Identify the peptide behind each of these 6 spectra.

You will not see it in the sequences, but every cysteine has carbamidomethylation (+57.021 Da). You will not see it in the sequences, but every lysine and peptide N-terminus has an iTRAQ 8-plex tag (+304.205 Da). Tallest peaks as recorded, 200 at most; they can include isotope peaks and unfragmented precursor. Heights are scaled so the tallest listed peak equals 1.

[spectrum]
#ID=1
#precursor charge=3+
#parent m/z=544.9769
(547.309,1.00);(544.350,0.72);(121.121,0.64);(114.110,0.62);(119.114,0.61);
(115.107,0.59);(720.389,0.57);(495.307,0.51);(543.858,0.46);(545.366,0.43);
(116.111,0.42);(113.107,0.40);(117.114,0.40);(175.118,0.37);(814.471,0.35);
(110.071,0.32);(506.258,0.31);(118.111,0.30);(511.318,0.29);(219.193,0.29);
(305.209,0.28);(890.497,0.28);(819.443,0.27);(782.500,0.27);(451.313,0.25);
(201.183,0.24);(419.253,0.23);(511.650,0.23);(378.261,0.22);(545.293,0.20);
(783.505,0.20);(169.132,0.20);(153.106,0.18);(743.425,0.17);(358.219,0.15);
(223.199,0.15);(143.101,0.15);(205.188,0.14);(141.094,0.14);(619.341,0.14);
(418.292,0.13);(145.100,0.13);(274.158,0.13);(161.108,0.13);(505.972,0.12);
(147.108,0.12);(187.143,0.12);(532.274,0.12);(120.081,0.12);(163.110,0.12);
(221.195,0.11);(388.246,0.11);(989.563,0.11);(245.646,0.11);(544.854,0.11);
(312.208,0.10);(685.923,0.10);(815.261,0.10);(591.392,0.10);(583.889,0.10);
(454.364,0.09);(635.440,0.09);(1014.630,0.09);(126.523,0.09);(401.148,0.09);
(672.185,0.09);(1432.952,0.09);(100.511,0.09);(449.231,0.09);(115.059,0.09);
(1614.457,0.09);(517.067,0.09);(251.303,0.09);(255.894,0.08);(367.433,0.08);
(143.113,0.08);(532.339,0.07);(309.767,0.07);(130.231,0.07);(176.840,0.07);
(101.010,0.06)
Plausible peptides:
#1 NAGPVAVTIETTR	99%
Marked peaks: reporter at 113.107, reporter at 114.110, reporter at 115.107, reporter at 116.111, reporter at 117.114, reporter at 118.111, reporter at 119.114, reporter at 121.121, y1 at 175.118, b1 at 419.253, y4 at 506.258, b3 at 547.309, y5 at 619.341, y6 at 720.389, b5 at 743.425, b6 at 814.471, y7 at 819.443, y8 at 890.497, y9 at 989.563

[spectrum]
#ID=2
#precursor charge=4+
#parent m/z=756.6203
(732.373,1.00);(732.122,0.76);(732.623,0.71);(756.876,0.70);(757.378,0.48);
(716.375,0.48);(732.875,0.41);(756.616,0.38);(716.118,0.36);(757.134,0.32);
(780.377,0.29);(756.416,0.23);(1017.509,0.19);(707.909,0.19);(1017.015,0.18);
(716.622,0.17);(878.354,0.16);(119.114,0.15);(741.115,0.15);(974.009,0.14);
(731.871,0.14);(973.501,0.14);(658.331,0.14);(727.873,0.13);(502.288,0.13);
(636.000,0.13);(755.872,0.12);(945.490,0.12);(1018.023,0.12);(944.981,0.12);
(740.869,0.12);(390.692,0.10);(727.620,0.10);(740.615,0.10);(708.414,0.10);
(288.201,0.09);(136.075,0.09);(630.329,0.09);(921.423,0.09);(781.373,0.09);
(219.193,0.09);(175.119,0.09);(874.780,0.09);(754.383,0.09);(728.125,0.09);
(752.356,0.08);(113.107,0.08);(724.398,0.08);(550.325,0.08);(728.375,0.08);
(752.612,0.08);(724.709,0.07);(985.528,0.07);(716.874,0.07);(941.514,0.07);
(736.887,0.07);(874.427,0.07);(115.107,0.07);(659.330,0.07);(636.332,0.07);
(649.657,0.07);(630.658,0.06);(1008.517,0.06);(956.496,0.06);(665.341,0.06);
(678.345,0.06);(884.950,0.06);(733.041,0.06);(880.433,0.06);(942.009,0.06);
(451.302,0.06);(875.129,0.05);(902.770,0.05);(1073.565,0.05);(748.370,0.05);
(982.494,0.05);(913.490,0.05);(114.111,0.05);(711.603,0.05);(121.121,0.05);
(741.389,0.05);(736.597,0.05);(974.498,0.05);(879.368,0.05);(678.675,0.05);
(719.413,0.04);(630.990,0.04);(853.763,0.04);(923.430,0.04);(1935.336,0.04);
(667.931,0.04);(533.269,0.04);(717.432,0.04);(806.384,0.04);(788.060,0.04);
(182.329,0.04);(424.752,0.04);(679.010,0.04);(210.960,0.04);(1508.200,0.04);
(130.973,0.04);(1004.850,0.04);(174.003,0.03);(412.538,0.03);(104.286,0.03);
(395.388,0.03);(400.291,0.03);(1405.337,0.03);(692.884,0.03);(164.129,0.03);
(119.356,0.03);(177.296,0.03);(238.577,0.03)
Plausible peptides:
#1 GS(+79.97)AYDLSGPSKDHVDELM(+15.99)EIR	90%
Marked peaks: reporter at 113.107, reporter at 114.111, reporter at 115.107, reporter at 119.114, reporter at 121.121, Y immonium at 136.075, y1 at 175.119, y2 at 288.201, b3-H3PO4 at 502.288, y13+++ at 630.329, y13+++ isotope at 630.658, y13+++ 2nd isotope at 630.990, y15+++ at 678.345, y15+++ isotope at 678.675, y15+++ 2nd isotope at 679.010, p-H3PO4++++ at 732.122, p-H3PO4++++ isotope at 732.373, p-H3PO4++++ 2nd isotope at 732.623, p-H3PO4++++ 3rd isotope at 732.875, p-CH4SO++++ at 740.615, p-CH4SO++++ isotope at 740.869, p-CH4SO++++ 2nd isotope at 741.115, p-NH3++++ at 752.356, p-NH3++++ isotope at 752.612, y17+++ at 754.383, p++++ at 756.616, b5-H3PO4 at 780.377, b5 at 878.354, y7 at 921.423, y13++ at 944.981, y13++ isotope at 945.490, y8-CH4SO at 956.496, y14++ at 973.501, y14++ isotope at 974.009, y15-NH3++ at 1008.517, y15++ at 1017.015, y15++ isotope at 1017.509, y16++ at 1073.565

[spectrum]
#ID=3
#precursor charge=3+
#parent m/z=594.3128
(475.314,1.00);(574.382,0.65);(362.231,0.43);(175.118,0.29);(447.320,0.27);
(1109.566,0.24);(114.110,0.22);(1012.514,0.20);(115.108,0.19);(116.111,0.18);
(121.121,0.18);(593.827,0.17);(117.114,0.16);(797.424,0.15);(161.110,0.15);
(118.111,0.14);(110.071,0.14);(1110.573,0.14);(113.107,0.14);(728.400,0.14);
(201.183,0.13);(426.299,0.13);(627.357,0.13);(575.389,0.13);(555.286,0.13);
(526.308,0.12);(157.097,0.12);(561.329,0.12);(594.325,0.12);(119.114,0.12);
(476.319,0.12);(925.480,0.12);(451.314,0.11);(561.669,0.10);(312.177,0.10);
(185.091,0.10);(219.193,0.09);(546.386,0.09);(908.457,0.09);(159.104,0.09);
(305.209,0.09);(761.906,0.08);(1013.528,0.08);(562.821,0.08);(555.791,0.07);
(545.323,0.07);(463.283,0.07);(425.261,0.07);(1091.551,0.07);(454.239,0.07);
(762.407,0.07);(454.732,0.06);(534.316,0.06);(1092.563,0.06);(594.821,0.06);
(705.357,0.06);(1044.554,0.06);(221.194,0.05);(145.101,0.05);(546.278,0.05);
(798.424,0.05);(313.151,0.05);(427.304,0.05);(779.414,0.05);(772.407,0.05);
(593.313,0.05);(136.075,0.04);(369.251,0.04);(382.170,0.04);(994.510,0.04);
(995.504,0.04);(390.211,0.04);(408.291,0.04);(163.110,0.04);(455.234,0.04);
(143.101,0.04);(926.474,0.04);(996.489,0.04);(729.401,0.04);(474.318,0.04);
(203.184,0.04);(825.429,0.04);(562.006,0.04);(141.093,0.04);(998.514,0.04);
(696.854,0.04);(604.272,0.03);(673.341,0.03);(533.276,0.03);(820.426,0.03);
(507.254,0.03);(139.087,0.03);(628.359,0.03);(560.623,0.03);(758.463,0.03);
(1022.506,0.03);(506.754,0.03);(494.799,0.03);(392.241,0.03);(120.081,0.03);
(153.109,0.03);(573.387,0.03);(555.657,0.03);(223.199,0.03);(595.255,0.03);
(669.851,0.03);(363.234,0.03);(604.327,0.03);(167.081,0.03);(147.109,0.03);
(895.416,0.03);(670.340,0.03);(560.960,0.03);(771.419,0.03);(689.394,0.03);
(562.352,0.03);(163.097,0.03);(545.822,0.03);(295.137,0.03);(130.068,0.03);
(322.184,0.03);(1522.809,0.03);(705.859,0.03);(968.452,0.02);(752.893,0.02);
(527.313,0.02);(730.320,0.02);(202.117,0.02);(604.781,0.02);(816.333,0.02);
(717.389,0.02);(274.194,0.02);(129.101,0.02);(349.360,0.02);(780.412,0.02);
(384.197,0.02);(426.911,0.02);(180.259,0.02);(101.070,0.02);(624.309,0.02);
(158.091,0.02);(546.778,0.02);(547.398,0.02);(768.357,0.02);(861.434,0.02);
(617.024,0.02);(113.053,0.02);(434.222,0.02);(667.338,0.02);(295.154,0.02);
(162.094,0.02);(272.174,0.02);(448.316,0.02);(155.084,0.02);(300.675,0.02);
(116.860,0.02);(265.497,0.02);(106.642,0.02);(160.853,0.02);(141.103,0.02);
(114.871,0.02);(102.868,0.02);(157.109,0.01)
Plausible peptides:
#1 GIVPSQS(+79.97)TTTLHR	98%
Marked peaks: Q immonium at 101.070, H immonium at 110.071, reporter at 113.107, reporter at 114.110, reporter at 115.108, reporter at 116.111, reporter at 117.114, reporter at 118.111, reporter at 119.114, reporter at 121.121, internal PS-CO at 157.097, y1-H2O at 157.109, y1-NH3 at 158.091, internal PS-H2O at 167.081, y1 at 175.118, internal PS at 185.091, internal PSQ-H2O at 295.137, y2-NH3 at 295.154, whole tag at 305.209, y2 at 312.177, internal PSQ at 313.151, b1 at 362.231, b1 isotope at 363.234, y3 at 425.261, a2 at 447.320, b2 at 475.314, b2 isotope at 476.319, y9-H3PO4++ at 506.754, y9-H3PO4++ isotope at 507.254, y4 at 526.308, y4 isotope at 527.313, a3 at 546.386, y10-H3PO4++ at 555.286, y10-H3PO4++ isotope at 555.791, b3 at 574.382, b3 isotope at 575.389, y10++ at 604.272, y5 at 627.357, y5 isotope at 628.359, y6 at 728.400, y6 isotope at 729.401, b5 at 758.463, y7-H3PO4 at 797.424, y7-H3PO4 isotope at 798.424, y8-H3PO4 at 925.480, y9-H3PO4 at 1012.514, y10-H3PO4 at 1109.566, y10-H3PO4 isotope at 1110.573

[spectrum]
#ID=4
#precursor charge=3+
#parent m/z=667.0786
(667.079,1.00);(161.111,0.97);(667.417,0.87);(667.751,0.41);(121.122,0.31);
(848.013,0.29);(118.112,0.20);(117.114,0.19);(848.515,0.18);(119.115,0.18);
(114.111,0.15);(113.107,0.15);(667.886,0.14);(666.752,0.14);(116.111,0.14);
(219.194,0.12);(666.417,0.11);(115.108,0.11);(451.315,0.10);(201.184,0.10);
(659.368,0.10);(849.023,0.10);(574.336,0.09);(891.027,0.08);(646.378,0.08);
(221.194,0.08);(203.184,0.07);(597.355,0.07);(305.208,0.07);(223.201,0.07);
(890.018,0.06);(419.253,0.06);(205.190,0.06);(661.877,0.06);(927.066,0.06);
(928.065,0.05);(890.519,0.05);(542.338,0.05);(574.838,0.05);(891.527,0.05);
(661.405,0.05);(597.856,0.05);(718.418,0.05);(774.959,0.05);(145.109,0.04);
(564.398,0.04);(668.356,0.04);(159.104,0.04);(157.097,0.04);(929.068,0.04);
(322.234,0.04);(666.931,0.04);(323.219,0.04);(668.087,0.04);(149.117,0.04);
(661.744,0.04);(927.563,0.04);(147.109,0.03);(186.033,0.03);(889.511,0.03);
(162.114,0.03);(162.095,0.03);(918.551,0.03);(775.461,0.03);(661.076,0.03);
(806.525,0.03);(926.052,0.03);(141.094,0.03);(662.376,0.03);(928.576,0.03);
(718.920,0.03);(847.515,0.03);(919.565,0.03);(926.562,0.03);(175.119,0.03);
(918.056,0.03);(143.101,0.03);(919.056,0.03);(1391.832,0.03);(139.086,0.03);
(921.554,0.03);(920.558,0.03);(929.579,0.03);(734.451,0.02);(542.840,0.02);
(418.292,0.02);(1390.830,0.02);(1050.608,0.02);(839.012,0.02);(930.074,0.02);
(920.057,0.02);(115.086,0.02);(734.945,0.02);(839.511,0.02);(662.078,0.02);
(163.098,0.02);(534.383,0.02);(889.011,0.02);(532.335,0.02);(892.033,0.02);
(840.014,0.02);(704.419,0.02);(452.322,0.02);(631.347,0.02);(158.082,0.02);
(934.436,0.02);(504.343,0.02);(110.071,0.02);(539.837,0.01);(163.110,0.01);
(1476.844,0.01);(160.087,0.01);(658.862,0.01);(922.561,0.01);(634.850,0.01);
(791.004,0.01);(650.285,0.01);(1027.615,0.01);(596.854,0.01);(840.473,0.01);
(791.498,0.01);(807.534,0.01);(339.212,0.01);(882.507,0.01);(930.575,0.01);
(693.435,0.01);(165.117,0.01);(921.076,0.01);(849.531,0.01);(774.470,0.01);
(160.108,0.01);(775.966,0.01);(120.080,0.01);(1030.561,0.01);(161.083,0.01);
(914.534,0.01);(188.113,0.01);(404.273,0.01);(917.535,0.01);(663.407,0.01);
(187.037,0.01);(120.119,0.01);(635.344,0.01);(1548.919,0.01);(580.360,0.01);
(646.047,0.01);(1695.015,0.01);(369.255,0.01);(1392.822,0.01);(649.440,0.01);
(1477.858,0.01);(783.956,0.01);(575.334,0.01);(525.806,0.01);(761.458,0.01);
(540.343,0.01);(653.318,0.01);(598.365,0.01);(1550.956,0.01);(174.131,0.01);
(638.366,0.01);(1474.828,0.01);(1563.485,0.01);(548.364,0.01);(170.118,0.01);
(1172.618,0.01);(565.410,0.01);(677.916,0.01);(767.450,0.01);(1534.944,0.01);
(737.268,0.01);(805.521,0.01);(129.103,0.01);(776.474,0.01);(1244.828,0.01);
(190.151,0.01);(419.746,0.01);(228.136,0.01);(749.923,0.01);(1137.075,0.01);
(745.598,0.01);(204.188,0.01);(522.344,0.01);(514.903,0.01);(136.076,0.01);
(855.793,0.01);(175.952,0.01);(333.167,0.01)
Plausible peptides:
#1 NLNKDELLK	99%
Marked peaks: reporter at 113.107, reporter at 114.111, reporter at 115.108, reporter at 116.111, reporter at 117.114, reporter at 118.112, reporter at 119.115, reporter at 120.119, reporter at 121.122, whole tag at 305.208, b1 at 419.253, y1 at 451.315, y1 isotope at 452.322, a2 at 504.343, b2 at 532.335, b4++ at 539.837, b4++ isotope at 540.343, y2 at 564.398, b5++ at 597.355, b5++ isotope at 597.856, b3 at 646.378, p-H2O+++ at 661.076, p-NH3+++ at 661.405, p-NH3+++ isotope at 661.744, b6++ at 661.877, p-NH3+++ 2nd isotope at 662.078, b6++ isotope at 662.376, p+++ at 667.079, p+++ isotope at 667.417, p+++ 2nd isotope at 667.751, p+++ 3rd isotope at 668.087, b7++ at 718.418, b7++ isotope at 718.920, y7++ at 734.451, b8++ at 774.959, b8++ isotope at 775.461, b8++ 2nd isotope at 775.966, b8++ 3rd isotope at 776.474, y4 at 806.525, y4 isotope at 807.534, y5 at 921.554, y5 isotope at 922.561, b8 at 1548.919

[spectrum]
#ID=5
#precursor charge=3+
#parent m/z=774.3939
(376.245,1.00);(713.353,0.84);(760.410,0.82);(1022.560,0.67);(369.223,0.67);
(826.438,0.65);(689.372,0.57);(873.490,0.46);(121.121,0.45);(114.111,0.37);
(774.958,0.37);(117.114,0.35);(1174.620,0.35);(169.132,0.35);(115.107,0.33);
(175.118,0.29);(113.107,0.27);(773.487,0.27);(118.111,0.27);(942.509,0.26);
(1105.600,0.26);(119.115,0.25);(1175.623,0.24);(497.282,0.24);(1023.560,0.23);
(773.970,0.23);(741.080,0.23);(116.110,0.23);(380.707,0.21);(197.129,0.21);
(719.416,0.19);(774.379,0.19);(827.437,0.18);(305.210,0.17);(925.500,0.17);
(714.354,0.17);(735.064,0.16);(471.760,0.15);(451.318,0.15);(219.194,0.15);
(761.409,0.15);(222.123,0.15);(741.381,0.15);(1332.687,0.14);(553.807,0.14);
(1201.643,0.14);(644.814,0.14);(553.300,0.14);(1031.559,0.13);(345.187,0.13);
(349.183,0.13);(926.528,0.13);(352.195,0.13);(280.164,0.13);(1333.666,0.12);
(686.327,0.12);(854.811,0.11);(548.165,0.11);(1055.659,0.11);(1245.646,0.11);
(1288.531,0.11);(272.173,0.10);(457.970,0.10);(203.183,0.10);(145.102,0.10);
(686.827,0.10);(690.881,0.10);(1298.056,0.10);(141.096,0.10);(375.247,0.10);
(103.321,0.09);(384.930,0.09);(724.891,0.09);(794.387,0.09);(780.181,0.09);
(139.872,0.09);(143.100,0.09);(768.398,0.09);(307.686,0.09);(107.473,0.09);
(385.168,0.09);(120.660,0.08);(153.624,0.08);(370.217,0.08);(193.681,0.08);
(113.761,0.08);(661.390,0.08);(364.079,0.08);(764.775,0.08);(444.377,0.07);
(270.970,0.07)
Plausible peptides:
#1 APSEALSAST(+79.97)PVLSEQPPR	95%
Marked peaks: reporter at 113.107, reporter at 114.111, reporter at 115.107, reporter at 116.110, reporter at 117.114, reporter at 118.111, reporter at 119.115, reporter at 121.121, internal PV-CO at 169.132, y1 at 175.118, internal PV at 197.129, y2 at 272.173, whole tag at 305.210, y3-NH3 at 352.195, y3 at 369.223, b1 at 376.245, internal PSEA at 385.168, y4 at 497.282, y10-H3PO4++ at 553.300, y10-H3PO4++ isotope at 553.807, b4 at 689.372, y6 at 713.353, y6 isotope at 714.354, b5 at 760.410, b5 isotope at 761.409, p-H2O+++ at 768.398, y7 at 826.438, y7 isotope at 827.437, b6 at 873.490, y8 at 925.500, b7-H2O at 942.509, y9 at 1022.560, y9 isotope at 1023.560, b8 at 1031.559, y10-H3PO4 at 1105.600, b10-H3PO4 at 1201.643

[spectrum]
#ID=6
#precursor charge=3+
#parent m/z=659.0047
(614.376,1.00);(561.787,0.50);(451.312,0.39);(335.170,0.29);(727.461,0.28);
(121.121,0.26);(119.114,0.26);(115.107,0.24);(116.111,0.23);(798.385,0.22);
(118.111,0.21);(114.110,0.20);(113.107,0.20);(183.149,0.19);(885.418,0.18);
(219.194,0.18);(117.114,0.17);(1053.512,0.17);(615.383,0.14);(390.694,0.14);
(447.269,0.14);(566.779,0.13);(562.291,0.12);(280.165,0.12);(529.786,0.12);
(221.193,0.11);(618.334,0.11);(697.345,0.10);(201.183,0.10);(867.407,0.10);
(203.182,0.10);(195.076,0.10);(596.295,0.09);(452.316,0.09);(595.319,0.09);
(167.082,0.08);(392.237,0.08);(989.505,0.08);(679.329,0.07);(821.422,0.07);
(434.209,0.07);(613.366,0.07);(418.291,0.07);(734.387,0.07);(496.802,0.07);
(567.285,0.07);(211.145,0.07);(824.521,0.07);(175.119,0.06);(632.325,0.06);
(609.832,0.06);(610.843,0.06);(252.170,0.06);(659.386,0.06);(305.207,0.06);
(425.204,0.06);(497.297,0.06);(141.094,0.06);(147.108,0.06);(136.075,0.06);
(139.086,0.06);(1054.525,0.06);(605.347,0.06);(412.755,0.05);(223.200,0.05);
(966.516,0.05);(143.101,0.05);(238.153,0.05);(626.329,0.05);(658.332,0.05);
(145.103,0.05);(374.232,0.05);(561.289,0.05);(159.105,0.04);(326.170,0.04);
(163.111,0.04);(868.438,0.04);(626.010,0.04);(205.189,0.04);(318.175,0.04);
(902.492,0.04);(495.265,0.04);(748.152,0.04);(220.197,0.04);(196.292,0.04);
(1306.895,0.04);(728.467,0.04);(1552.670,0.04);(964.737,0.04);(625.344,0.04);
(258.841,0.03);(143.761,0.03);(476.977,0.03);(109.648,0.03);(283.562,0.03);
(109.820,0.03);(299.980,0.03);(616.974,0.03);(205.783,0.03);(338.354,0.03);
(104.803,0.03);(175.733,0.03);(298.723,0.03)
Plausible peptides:
#1 SM(+15.99)GTTSVS(+79.97)PIYK	99%
Marked peaks: reporter at 113.107, reporter at 114.110, reporter at 115.107, reporter at 116.111, reporter at 117.114, reporter at 118.111, reporter at 119.114, reporter at 121.121, Y immonium at 136.075, whole tag at 305.207, b1 at 392.237, y4++ at 412.755, y5-H3PO4++ at 447.269, y1 at 451.312, y1 isotope at 452.316, y6-H3PO4++ at 496.802, b3 at 596.295, y2 at 614.376, y2 isotope at 615.383, p-H3PO4+++ at 626.329, b4-H2O at 679.329, b4 at 697.345, y3 at 727.461, y3 isotope at 728.467, b5-CH4SO at 734.387, b5 at 798.385, b6-CH4SO at 821.422, y4 at 824.521, b6-H2O at 867.407, b6 at 885.418, b8-H3PO4 at 1053.512

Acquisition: Derived from Phaeodactylum tricornutum. Digestion of the proteins employed trypsin. The spectra were recorded on LTQ Orbitrap Velos.